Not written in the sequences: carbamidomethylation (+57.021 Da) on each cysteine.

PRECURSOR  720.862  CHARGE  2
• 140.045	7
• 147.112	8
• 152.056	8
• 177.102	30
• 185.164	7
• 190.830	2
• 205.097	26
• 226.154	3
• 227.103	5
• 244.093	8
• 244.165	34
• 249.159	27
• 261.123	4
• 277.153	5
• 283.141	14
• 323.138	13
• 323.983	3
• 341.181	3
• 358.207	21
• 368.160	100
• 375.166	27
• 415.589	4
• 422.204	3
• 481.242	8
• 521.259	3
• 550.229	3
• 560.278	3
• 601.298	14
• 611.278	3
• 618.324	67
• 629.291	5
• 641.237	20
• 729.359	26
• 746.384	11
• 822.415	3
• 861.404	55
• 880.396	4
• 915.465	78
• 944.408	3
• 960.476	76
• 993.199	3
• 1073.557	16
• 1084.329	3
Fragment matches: 147.112 (y1+); 177.102 (a2+); 205.097 (b2+); 226.154 (y2-H2O+); 244.093 (int. DQ); 244.165 (y2+); 249.159 (int. YI-CO); 261.123 (int. PY); 277.153 (int. YI); 341.181 (y3-NH3+); 358.207 (y3+); 368.160 (b3+); 375.166 (int. PYN); 422.204 (y7-H2O++); 481.242 (b4+); 601.298 (y5-NH3+); 618.324 (y5+); 729.359 (y6-NH3+); 746.384 (y6+); 861.404 (y7+); 960.476 (y8+); 1073.557 (y9+)
Leading candidate: GFYIVDQPYNPK, probability 0.99
PTMs: none
Chemical formula: C69H97N15O19
Calculated monoisotopic mass: 1439.7085 Da
Share of listed intensity explained: 75%
Bond coverage: 9 of 11
From protein: glutamate--tRNA ligase (ears-1, Q23315)
Location: 675-686
Residues whose order the peaks leave open: G1-F2, P8-Y9

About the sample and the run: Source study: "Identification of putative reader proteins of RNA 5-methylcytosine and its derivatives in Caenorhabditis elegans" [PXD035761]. The sample was obtained from Caenorhabditis elegans. Sample details: material: whole worm lysate, RNA bait pulldown; time: gravid adult; medium: NGM plates with E. coli HB101. The proteins had been digested by trypsin. Note that the instrument was Q Exactive. Fragments with a clear isotope pattern were recalculated as singly charged ions.